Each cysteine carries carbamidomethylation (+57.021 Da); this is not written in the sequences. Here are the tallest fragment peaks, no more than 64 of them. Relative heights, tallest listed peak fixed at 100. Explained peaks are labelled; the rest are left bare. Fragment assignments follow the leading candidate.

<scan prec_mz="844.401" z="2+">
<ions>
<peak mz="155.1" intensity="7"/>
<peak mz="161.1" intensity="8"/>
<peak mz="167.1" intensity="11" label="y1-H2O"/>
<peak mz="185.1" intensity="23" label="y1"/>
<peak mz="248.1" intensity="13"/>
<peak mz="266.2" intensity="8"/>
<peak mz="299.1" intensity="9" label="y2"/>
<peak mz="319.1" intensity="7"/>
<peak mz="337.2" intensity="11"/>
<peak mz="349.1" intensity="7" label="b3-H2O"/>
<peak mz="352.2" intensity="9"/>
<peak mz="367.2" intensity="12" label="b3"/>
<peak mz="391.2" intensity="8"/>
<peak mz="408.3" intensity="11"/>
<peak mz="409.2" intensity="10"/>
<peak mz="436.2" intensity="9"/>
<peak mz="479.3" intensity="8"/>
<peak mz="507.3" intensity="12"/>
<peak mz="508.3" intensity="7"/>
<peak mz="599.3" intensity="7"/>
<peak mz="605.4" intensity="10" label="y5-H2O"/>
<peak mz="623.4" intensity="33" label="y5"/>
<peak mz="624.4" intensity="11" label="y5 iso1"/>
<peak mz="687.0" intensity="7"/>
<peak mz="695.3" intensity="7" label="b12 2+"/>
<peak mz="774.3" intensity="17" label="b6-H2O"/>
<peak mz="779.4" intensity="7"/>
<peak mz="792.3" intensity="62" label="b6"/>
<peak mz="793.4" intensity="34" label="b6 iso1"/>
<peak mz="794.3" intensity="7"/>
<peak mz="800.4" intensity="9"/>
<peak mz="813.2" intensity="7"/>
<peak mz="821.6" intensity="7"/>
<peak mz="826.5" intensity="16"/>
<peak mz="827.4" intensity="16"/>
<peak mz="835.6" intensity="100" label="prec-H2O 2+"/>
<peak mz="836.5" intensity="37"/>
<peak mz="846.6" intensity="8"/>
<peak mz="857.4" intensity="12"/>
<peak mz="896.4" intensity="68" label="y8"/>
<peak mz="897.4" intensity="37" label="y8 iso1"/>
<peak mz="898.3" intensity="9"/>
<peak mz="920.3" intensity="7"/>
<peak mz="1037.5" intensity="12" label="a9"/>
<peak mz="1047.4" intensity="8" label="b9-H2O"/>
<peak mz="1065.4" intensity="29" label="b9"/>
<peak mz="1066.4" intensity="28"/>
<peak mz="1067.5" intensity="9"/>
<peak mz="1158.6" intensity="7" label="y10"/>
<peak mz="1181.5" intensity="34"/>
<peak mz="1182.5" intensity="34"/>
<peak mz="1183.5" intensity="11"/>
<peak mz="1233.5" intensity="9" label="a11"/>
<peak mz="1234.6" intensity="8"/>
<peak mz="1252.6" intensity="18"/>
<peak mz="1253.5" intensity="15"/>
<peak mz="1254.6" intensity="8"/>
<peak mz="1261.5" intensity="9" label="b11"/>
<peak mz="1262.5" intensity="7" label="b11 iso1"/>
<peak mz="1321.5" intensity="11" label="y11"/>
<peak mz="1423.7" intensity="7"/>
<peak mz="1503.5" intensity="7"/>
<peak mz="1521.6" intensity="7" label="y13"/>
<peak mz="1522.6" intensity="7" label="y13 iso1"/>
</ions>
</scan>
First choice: R(+10.01)AEYFDGSEPVQNR(+10.01)
ID confidence: high
Modified residues: a heavy SILAC label on R1 and a heavy SILAC label on R14 | Elemental formula: C59[13C]12H106N14[15N]8O25 | Bonds covered: 8 of 13 | From protein: Pre-mRNA-splicing factor SYF1 (XAB2, Q9HCS7) | Residues: 466-479 | Measured neutral mass: 1686.787 Da | Order not shown by the fragments: A2-E3, F5-D6, G7-E9, P10-V11

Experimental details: Taxon: Homo sapiens. MS used: Orbitrap Fusion. Fragments were measured at unit resolution, so match them within 0.5 m/z.